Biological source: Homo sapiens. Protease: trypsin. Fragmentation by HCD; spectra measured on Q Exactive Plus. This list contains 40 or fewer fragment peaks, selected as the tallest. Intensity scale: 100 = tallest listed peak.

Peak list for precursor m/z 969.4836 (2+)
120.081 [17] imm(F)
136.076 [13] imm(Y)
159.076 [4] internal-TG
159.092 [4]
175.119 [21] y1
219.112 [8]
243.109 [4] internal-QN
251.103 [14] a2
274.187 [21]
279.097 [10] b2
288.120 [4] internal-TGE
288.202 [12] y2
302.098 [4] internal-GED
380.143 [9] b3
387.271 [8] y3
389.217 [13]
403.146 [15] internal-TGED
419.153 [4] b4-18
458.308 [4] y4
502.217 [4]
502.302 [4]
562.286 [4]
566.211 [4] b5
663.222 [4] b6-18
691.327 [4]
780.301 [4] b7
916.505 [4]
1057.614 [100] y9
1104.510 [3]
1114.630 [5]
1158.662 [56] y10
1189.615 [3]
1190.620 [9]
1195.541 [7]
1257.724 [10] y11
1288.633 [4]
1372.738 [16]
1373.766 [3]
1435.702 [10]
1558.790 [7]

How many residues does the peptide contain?
It has 17 residues.

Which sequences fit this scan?
- DYTGEDVTPQNFLAVLR | firm, 99%